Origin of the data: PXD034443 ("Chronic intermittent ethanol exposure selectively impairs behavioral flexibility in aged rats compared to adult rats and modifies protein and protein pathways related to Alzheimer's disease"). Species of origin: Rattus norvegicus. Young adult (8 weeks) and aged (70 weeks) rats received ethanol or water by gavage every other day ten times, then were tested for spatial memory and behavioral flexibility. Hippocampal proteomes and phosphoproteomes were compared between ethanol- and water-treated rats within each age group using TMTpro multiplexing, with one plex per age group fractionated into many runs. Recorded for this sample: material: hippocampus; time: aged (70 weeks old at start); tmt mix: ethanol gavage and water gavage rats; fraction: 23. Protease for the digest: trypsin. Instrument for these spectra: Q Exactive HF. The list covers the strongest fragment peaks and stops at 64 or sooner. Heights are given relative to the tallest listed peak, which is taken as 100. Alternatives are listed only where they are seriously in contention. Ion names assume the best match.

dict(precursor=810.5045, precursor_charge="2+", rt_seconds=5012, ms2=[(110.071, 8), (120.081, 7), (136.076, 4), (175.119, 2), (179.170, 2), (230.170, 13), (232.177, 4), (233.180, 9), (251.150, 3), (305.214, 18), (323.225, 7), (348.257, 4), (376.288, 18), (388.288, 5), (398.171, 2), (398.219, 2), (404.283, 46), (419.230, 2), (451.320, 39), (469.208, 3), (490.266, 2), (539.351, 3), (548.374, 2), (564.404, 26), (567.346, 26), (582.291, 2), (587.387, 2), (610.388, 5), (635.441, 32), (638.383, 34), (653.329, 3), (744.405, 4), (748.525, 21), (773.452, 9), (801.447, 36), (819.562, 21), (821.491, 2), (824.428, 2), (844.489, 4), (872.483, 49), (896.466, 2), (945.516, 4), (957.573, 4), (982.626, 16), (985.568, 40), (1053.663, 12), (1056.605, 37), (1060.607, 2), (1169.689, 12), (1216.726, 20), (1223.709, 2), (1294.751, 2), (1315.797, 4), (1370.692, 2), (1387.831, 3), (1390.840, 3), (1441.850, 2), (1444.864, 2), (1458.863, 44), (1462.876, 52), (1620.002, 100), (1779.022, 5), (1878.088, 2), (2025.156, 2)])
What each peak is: 136.08 is immonium Y; 305.21 is cleaved tag; 376.29 is a1; 398.17 is int. YAY; 404.28 is b1; 419.23 is int. AYAL; 451.32 is y1; 469.21 is int. YAYA; 539.35 is a2; 564.40 is y2; 567.35 is b2; 610.39 is a3; 635.44 is y3; 638.38 is b3; 748.53 is y4; 773.45 is a4; 801.45 is b4; 819.56 is y5; 844.49 is a5; 872.48 is b5; 957.57 is a6; 982.63 is y6; 985.57 is b6; 1053.66 is y7; 1056.61 is b7; 1169.69 is b8; 1216.73 is y8; 1620.00 is precursor
Proposed peptides:
#1 [TMTpro]-VYAYALALK[TMTpro] | 99%
Molecular formula: C66[13C]14H128N12[15N]4O18
Error: +0.1 ppm
Intensity explained: 74%
Bond coverage: 8 of 8
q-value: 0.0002
Protein's organism: Rattus norvegicus